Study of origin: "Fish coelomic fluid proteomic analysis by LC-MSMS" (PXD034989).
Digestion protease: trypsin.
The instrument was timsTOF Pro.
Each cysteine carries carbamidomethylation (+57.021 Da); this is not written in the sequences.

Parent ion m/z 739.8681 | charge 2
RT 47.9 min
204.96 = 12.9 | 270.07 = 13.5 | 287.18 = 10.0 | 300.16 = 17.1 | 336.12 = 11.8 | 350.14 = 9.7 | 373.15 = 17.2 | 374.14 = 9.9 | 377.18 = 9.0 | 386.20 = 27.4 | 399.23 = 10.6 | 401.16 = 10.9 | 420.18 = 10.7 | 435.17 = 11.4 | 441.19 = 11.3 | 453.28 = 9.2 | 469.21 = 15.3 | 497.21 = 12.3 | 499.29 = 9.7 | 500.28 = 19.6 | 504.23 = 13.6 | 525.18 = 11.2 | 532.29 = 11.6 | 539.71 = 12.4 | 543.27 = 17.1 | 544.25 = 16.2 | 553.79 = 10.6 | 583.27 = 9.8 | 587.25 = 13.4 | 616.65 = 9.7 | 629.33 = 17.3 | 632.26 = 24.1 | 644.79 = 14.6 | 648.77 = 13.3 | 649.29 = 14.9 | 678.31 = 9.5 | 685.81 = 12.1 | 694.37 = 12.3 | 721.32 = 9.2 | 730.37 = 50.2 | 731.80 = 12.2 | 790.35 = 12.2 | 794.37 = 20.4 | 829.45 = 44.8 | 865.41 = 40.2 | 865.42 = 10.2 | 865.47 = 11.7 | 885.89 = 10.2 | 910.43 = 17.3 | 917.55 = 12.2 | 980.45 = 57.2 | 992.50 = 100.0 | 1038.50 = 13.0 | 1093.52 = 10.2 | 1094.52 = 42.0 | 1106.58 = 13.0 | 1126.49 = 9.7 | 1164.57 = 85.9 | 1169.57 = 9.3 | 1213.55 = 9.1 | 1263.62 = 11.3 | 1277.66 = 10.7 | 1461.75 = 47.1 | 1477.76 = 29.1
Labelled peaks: 532.29 = y_4, 794.37 = y_6, 865.42 = y_7, 980.45 = y_8, 1093.52 = y_9, 1164.57 = y_10, 1263.62 = y_11, 386.20 = b_4, 499.29 = b_5, 300.16 = int(ALD), 377.18 = int(FTQ)
ID: NTVALDADFTQQR
Certainty: fairly confident
PTMs: none | Monoisotopic mass: 1477.7161 Da | Backbone bonds with an ion: 7 of 12 | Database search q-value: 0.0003 | Residues the ladder does not order: N1-T2, D8-F9, T10-R13
Further peaks fit a co-eluting peptide: NSGNLYVTEPLDR, 2+, precursor 739.37. Ions: 373.15 = b_4, 629.33 = y_5, 730.37 = y_6, 829.45 = y_7, 992.50 = y_8